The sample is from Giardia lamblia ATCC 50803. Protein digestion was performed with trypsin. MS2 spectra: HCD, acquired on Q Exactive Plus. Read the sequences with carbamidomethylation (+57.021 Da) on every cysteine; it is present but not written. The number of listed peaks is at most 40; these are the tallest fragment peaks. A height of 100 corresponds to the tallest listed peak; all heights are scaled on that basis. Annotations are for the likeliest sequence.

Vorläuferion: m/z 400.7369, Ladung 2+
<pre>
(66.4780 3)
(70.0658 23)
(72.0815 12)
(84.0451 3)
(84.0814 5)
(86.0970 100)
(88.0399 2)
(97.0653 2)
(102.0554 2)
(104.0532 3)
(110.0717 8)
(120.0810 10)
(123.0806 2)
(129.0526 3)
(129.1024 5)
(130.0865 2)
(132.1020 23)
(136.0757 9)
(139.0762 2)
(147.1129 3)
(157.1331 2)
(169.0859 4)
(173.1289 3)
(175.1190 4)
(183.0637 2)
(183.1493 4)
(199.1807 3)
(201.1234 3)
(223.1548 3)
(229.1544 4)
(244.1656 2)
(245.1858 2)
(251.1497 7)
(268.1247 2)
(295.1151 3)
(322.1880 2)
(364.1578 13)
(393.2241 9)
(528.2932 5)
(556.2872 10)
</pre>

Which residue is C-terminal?
Leucine or isoleucine, L/I.

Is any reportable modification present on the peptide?
No, nothing to report.

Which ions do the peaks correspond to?
132.1020 y1 | 245.1858 y2 | 251.1497 b2 | 322.1880 b3 | 393.2241 b4 | 556.2872 b5 | 223.1548 a2 | 528.2932 a5 | 86.0970 L/I immonium | 110.0717 H immonium | 136.0757 Y immonium

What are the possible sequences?
HLAAYLL - fairly high, 90%

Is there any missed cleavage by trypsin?
No, none.

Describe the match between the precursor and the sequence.
Theory gives m/z 400.7369; the error is then 0.0 ppm.